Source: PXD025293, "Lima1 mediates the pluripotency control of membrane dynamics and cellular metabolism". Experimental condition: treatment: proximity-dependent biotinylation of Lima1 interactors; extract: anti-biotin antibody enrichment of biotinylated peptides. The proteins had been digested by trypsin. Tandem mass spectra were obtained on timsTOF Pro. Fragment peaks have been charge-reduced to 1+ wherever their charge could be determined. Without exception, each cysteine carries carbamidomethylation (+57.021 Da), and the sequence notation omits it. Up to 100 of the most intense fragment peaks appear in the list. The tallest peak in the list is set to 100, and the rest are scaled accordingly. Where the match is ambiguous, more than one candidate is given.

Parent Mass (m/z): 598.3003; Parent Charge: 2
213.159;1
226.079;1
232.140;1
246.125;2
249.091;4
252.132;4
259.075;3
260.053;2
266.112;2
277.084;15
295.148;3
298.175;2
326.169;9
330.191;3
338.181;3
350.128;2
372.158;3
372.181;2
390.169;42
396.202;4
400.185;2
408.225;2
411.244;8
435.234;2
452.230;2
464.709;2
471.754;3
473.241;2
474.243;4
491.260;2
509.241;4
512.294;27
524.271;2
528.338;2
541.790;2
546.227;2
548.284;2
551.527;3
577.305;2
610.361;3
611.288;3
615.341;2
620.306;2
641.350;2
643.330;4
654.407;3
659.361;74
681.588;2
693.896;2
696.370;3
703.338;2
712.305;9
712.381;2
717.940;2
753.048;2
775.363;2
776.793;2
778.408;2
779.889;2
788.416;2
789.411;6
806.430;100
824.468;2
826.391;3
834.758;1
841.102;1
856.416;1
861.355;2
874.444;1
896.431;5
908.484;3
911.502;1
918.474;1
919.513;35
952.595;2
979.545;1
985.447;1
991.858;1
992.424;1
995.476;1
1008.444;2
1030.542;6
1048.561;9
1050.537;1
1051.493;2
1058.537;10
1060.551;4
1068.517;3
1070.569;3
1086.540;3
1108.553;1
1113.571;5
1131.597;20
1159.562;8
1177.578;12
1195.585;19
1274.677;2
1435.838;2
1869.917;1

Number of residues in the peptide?
Its length is 9 residues.

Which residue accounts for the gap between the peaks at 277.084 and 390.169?
Gap 113.085: leucine or isoleucine (L/I), residue mass 113.084.

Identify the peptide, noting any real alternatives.
M[Oxidation]ELFFTVHR (0.99)

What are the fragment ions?
y6 806.430, y5 659.361, b3 390.169, y7 919.513, y4 512.294, prec 1195.585, b2 277.084, y8 1048.561, b3-CH4SO 326.169, y3 411.244, y6-NH3 789.411, y8-H2O 1030.542, a2 249.091, b3-H2O 372.158, y2-NH3 295.148, b2-H2O 259.075, TVH internal 338.181, b4-CH4SO 473.241, b5-CH4SO 620.306, y6-H2O 788.416, y5-H2O 641.350, LFF internal 408.225

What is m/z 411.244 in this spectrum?
Assignment for m/z 411.244: y3, i.e. the last 3 residues (VHR), charge 1+.

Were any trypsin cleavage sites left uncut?
Missed sites: 0.

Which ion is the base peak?
The ion observed at m/z 806.430 is y6. It represents the last 6 residues (FFTVHR), charge 1+.